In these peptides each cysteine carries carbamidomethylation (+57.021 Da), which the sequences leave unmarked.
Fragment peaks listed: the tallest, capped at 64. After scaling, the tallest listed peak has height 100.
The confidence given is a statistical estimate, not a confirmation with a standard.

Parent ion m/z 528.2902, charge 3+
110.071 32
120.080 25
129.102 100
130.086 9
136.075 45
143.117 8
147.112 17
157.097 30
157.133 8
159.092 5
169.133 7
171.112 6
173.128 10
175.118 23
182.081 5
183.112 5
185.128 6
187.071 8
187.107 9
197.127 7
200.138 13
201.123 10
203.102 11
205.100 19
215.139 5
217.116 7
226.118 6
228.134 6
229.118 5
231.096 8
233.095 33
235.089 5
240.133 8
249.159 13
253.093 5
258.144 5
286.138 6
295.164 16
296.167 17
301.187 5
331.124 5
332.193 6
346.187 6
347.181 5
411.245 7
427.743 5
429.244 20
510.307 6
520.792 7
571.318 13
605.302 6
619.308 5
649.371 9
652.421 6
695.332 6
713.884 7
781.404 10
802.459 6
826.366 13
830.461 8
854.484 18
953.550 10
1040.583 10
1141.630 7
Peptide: GVEGVTSVSDKLHVR
Reliability: near certain
Intensity explained: 38%
Bond coverage: 9 of 14
Residues the ladder does not order: G1-V2, G4-V5, S9-D10, K11-L12, H13-V14
Interpreted peaks:
110.071 32 H immonium
120.080 25 n/a
129.102 100 a2
130.086 9 n/a
136.075 45 n/a
143.117 8 n/a
147.112 17 n/a
157.097 30 b2
157.133 8 n/a
159.092 5 n/a
169.133 7 n/a
171.112 6 n/a
173.128 10 n/a
175.118 23 y1
182.081 5 n/a
183.112 5 n/a
185.128 6 n/a
187.071 8 n/a
187.107 9 n/a
197.127 7 n/a
200.138 13 n/a
201.123 10 n/a
203.102 11 n/a
205.100 19 n/a
215.139 5 n/a
217.116 7 n/a
226.118 6 n/a
228.134 6 n/a
229.118 5 n/a
231.096 8 n/a
233.095 33 n/a
235.089 5 n/a
240.133 8 n/a
249.159 13 n/a
253.093 5 n/a
258.144 5 a3
286.138 6 b3
295.164 16 n/a
296.167 17 n/a
301.187 5 n/a
331.124 5 n/a
332.193 6 n/a
346.187 6 n/a
347.181 5 n/a
411.245 7 y3
427.743 5 y7 2+
429.244 20 n/a
510.307 6 n/a
520.792 7 y9 2+
571.318 13 y10 2+
605.302 6 n/a
619.308 5 n/a
649.371 9 y12 2+
652.421 6 y5
695.332 6 n/a
713.884 7 y13 2+
781.404 10 n/a
802.459 6 n/a
826.366 13 n/a
830.461 8 n/a
854.484 18 y7
953.550 10 y8
1040.583 10 y9
1141.630 7 y10

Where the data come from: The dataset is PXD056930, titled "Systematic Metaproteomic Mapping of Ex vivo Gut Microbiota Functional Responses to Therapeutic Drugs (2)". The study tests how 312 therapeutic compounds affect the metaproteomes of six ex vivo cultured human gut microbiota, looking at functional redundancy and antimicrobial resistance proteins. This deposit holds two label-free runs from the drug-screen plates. Experimental condition: organism: human gut metagenome; material: feces (ex vivo cultured gut microbiota). Proteolytic enzyme: trypsin. The spectra come from Orbitrap Exploris 480, and fragmentation was by HCD.